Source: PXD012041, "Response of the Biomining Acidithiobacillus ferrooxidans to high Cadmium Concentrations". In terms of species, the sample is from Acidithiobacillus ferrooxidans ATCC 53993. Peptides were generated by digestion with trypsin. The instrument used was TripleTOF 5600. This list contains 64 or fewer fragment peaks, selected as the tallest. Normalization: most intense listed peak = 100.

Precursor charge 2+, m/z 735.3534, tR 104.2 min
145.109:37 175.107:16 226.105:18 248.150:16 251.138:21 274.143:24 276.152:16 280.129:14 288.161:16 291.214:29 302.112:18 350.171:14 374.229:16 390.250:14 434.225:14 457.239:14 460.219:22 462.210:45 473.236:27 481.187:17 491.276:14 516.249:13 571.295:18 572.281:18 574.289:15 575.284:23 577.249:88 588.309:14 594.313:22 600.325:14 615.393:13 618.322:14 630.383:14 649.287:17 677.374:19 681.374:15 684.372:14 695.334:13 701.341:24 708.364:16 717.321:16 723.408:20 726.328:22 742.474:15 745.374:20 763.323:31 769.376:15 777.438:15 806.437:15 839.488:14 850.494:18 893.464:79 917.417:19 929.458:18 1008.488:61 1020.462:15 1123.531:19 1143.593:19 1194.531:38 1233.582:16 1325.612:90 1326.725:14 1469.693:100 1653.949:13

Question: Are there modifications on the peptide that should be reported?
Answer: Yep: an iTRAQ 4-plex tag on the N-terminus.

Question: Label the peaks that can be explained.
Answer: 145.109: tag ion, 276.152: b1, 434.225: a3, 462.210: b3, 577.249: b4, 763.323: b5, 893.464: y7, 1008.488: y8, 1123.531: y9, 1194.531: y10, 1469.693: precursor

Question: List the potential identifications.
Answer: [iTRAQ4plex]-MADDWISFNAR
Probability correct: 99%
Next best: -

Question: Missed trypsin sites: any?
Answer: The peptide contains none.

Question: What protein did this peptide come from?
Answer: ClpXP protease specificity-enhancing factor (DN052_07245, A0A2W1KUH1), residues 66 to 76.